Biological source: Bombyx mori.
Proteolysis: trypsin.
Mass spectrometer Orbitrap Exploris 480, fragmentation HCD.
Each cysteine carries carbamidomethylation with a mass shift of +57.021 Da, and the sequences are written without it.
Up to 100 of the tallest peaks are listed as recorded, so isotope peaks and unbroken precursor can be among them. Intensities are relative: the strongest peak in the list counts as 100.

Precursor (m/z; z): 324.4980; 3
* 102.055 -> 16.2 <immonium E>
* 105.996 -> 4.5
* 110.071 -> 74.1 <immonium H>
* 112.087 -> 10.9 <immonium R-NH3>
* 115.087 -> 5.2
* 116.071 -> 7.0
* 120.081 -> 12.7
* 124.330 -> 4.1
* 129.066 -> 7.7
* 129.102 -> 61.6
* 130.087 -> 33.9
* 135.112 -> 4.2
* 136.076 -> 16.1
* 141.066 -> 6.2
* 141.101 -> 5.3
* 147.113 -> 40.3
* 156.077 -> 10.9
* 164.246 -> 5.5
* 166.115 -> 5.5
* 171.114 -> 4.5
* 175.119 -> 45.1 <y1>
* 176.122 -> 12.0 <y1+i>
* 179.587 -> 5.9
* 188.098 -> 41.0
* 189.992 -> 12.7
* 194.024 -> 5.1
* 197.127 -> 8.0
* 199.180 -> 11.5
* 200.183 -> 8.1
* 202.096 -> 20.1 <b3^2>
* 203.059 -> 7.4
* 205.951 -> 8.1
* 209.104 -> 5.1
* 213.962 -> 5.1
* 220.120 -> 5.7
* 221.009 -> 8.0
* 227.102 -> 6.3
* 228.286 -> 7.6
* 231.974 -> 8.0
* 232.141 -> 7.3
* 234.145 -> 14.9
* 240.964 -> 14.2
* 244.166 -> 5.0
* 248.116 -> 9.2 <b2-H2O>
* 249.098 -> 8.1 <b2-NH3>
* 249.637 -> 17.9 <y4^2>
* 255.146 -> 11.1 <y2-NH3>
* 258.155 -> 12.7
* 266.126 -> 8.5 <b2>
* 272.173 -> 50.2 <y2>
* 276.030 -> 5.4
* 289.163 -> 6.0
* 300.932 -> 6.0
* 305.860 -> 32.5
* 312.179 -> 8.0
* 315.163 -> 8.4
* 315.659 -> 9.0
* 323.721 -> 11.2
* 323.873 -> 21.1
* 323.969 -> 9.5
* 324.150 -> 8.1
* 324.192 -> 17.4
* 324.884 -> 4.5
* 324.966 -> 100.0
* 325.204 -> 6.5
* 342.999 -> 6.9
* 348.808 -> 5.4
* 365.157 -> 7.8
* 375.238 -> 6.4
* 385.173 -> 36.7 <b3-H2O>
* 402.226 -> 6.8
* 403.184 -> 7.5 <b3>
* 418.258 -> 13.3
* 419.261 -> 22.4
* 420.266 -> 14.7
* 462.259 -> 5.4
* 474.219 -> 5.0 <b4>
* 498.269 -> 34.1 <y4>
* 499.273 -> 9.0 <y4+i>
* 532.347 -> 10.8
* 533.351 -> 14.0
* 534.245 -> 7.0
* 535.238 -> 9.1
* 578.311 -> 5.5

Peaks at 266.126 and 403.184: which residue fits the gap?
The gap is 137.058, which matches histidine (H), residue mass 137.059.

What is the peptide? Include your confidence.
HQHAPEPR - highly likely, 95%

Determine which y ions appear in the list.
y1, y2 and y4.

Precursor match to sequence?
The expected m/z is 324.4984, making the error -1.2 ppm.

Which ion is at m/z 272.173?
Peak m/z 272.173 -> y2: the last 2 residues (PR), charge 1+.